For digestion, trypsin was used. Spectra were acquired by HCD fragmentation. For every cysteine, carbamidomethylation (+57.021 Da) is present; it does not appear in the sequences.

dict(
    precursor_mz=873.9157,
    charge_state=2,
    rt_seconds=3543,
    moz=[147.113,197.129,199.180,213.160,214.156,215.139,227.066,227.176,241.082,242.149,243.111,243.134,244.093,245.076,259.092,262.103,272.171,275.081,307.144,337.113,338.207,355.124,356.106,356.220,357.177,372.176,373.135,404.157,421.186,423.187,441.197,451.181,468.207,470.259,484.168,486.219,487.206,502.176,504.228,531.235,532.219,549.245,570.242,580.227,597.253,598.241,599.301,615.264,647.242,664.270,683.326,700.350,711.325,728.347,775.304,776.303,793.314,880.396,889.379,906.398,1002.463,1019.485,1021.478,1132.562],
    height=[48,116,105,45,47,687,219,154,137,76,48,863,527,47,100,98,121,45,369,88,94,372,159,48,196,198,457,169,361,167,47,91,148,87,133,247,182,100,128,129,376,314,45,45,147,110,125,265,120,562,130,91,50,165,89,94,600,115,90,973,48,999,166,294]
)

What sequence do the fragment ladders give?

Precursor (2+) at m/z 873.9157: neutral mass 1745.817 Da.

y ions, from the C-terminus, starting at water plus a proton (19.018):
y1 147.113: +128.095 = K
y2 307.144: +160.031 = C(+57.02)
y3 421.186: +114.042 = N
y4 549.245: +128.059 = Q
y5 664.270: +115.025 = D
y6 793.314: +129.044 = E
y7 906.398: +113.084 = L/I
y8 1019.485: +113.087 = L/I
y9 1132.562: +113.077 = L/I
The last y ion falls 614.26 short of MH+, which corresponds to residues left unassigned

For the b series, read from the N-terminus and start from a proton (1.007):
b2 243.134: +242.127 = a gap (could be E + L/I, or K + N, in either order)
b3 372.176: +129.042 = E
b4 487.206: +115.030 = D
b5 615.264: +128.058 = Q
b6 728.347: +113.083 = L/I

Reading, N- to C-terminus: [242.127]EDQLLLEDQNCK (unresolved stretches are given as masses). L is written for L/I.

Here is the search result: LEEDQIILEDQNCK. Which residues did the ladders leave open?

LE accounts for the 242.127 gap (calc. 242.127).
Whole peptide: calculated 1745.814 Da, measured 1745.817.

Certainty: confident, 99%
Annotated peaks: 147.113 y1; 199.180 internal II-CO; 214.156 internal QI-CO; 215.139 a2; 227.066 internal ED-H2O; 227.176 internal II; 241.082 internal EE-H2O; 242.149 internal QI; 243.111 internal QN; 243.134 b2; 244.093 internal DQ; 245.076 internal ED; 259.092 internal EE; 275.081 internal NC; 307.144 y2; 338.207 internal ILE-H2O; 355.124 internal EDQ-H2O; 356.220 internal ILE; 357.177 internal DQI; 372.176 b3; 373.135 internal EDQ; 404.157 y3-NH3; 421.186 y3; 470.259 internal DQII; 486.219 internal EDQI; 487.206 b4; 502.176 internal EEDQ; 531.235 y4-H2O; 532.219 y4-NH3; 549.245 y4; 597.253 b5-H2O; 598.241 b5-NH3; 615.264 b5; 647.242 y5-NH3; 664.270 y5; 700.350 a6; 711.325 b6-NH3; 728.347 b6; 775.304 y6-H2O; 793.314 y6; 889.379 y7-NH3; 906.398 y7; 1002.463 y8-NH3; 1019.485 y8; 1132.562 y9